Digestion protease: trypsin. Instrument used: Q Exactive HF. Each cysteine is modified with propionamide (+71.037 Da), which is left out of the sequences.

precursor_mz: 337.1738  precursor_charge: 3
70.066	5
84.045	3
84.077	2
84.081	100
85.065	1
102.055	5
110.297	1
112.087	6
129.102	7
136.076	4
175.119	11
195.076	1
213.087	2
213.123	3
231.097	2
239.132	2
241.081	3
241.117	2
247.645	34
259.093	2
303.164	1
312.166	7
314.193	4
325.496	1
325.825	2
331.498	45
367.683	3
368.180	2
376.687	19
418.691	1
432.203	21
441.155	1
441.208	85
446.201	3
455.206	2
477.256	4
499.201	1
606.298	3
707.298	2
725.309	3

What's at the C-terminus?
R, arginine.

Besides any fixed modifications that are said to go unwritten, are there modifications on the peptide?
No, none.

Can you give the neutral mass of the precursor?
Take the m/z, subtract 1.00728, multiply what remains by 3, and you get 1008.500 Da.

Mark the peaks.
175.119 y1
247.645 y3++
312.166 y4++
376.687 y5++
441.208 y6++
314.193 y2-NH3
477.256 y3-NH3
239.132 y3-NH3++
606.298 y4-NH3
303.164 y4-H2O++
367.683 y5-H2O++
432.203 y6-H2O++
241.117 b2-NH3
499.201 b4-NH3
331.498 precursor-NH3+++
231.097 int EE-CO
241.081 int EE-H2O
259.093 int EE
84.045 immonium E-H2O
84.081 immonium K-NH3
102.055 immonium E
112.087 immonium R-NH3
136.076 immonium Y

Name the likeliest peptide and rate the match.
KEEEYRR (99%)

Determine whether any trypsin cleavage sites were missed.
Missed sites: 2, after K1 and R6.

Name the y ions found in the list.
y1, y3, y4, y5 and y6.

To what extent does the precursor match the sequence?
The theoretical m/z is 337.1736, which gives an error of +0.7 ppm.

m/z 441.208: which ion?
m/z 441.208 is y6++: the last 6 residues (EEEYRR), charge 2+.